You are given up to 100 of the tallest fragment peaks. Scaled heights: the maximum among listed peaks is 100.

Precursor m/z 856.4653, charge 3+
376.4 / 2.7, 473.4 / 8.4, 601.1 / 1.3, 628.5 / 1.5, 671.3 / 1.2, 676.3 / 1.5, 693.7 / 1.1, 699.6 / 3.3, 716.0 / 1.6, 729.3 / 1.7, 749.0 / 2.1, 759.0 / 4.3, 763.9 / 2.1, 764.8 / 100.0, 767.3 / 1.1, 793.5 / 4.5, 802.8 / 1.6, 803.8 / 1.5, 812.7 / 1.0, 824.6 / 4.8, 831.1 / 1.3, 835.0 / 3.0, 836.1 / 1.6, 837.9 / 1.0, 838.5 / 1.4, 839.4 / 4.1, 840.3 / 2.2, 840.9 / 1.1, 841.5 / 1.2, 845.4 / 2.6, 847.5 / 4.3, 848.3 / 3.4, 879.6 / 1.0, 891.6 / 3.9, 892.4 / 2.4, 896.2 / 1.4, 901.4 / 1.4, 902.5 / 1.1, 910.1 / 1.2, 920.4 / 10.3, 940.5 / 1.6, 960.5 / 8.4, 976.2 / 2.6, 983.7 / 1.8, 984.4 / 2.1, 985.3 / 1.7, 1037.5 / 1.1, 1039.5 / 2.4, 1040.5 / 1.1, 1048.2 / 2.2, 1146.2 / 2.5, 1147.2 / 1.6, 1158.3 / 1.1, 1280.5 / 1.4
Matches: {"YIPVQQGPVGVNVTYGGDHIPK(tmt)": 0.90}
Modifications: a TMT 6/10/11-plex tag on K22 | Precursor mass error: -0.2 ppm | Bonds covered: 6 of 21 | Precursor neutral mass: 2566.374 Da | Order taken from the database: Y1-I2, P3-Q5, P8-V9, G10-P21
Fragment ions: y1+ at 376.4 | y2+ or b4+ at 473.4 | y20+++ or y12++ at 764.8 | y13++ at 793.5 | y15++ at 891.6 | y16++ at 920.4 | y17++ at 984.4 | y20++ at 1146.2

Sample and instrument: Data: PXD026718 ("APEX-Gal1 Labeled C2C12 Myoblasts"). The sample was sourced from Mus musculus. The study looks for cell-surface interaction partners of the glycan binding protein galectin-1 in mouse myoblasts, since these interactions influence myogenic differentiation. A proximity labeling (APEX) galectin-1 construct biotinylated nearby proteins, which were enriched on streptavidin and quantified by TMT-multiplexed LC-MS/MS. Lysate methanol-precipitated, dissolved in urea, reduced with TCEP, alkylated with iodoacetamide, biotinylated proteins enriched on streptavidin beads, trypsin digested, TMT labeled and pooled; EASY PepMap RSLC C18 nanoLC on Orbitrap Fusion Tribrid. Sample details: strain: C2C12; material: myoblast cells; treatment: APEX-galectin-1 proximity labeling; extract: streptavidin enrichment of biotinylated proteins. Peptides were generated by digestion with trypsin. Mass spectrometer Orbitrap Fusion, fragmentation CID. Fragments were measured at unit resolution, so match them within 0.5 m/z.